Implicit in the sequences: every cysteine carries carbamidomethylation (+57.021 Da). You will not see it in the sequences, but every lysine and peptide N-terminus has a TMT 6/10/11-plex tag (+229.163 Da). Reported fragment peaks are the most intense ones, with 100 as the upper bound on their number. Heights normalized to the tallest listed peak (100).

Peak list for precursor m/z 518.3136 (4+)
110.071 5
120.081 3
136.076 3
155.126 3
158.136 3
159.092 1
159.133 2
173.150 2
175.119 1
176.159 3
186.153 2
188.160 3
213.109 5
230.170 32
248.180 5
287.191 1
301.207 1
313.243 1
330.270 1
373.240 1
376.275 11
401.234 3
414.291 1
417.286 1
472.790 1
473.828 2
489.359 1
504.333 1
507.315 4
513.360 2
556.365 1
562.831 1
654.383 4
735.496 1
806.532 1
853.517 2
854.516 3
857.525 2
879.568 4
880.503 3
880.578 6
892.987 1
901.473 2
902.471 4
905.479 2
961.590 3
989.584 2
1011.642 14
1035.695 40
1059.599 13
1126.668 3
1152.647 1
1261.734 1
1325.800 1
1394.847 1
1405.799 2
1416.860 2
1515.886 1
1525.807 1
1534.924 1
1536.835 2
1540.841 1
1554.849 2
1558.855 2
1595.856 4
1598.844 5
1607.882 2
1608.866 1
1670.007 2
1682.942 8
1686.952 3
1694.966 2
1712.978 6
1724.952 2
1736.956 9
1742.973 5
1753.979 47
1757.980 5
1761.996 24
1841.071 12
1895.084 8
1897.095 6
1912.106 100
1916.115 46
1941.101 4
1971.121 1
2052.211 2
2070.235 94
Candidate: GNWKDKFMK
Match confidence: 90%
Modifications: only the fixed ones
Calculated monoisotopic mass: 2069.2267 Da
Backbone bonds with an ion: 7 of 8
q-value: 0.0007
From protein: Leukocyte elastase inhibitor (SERPINB1, P30740)
Position in protein: 169-177
Taxon: Homo sapiens
Residues the ladder does not order: W3-K4
Annotation: immonium F at 120.081 | immonium W at 159.092 | cleaved tag at 230.170 | b1+ at 287.191 | a2+ at 373.240 | y1+ at 376.275 | b2+ at 401.234 | b4++ at 472.790 | y2+ at 507.315 | y3+ at 654.383 | y4+ at 1011.642 | b5+ at 1059.599 | y5+ at 1126.668 | b6+ at 1416.860 | y7+ at 1670.007 | b8+ at 1694.966 | p+ at 2070.235

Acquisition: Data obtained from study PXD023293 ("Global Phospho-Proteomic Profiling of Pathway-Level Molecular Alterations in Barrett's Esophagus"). Sample organism: Homo sapiens. Conditions of this sample: material: esophageal biopsy; multiplexed: Barrett's esophagus, paired adjacent normal and non-Barrett's control biopsies. Peptides were produced with trypsin as the protease. Source instrument: Q Exactive HF-X. Where isotope peaks gave a fragment's charge, it was converted to its singly charged m/z.